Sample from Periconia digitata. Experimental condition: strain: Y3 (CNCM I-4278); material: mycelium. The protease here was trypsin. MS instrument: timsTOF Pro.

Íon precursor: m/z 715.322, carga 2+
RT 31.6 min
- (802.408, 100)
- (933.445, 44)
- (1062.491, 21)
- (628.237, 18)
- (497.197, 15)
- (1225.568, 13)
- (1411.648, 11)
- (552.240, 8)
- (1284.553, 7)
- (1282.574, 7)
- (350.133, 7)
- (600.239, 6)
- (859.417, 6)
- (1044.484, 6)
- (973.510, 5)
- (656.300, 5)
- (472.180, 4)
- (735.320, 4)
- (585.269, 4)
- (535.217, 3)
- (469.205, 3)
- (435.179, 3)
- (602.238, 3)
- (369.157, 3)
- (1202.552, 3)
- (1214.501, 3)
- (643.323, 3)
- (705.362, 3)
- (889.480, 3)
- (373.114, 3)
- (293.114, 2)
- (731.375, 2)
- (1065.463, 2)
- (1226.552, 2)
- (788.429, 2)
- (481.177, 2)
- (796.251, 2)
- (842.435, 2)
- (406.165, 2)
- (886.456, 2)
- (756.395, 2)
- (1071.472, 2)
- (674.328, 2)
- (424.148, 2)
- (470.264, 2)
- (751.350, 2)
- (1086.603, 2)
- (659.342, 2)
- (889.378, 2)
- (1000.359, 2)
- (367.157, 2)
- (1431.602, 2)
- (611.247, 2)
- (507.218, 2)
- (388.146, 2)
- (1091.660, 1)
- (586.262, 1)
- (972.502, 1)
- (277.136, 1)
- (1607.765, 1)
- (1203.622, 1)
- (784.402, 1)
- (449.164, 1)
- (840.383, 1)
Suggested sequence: FGYEMPC[Carbamidomethyl]DVLAK
Estimated confidence: 0.99
Theoretical neutral mass: 1428.6418 Da | Cleavages seen: 7 of 11 | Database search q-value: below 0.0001 | Organism: Periconia digitata | Precursor neutral mass: 1428.629 Da | Residues whose order the peaks leave open: C7-D8, V9-K12
Fragment assignments: y6 = 705.362, y7 = 802.408, y8 = 933.445, y9 = 1062.491, y10 = 1225.568, y11 = 1282.574, b4 = 497.197, b5 = 628.237, b8 = 1000.359, y7-H2O = 784.402, y9-H2O = 1044.484, a4 = 469.205, int(YE) = 293.114, int(GYE) = 350.133, int(PC[Carbamidomethyl]D) = 373.114, int(YEM) = 424.148, int(PC[Carbamidomethyl]DV) = 472.180, int(PC[Carbamidomethyl]DVL) = 585.269, int(PC[Carbamidomethyl]DVLA) = 656.300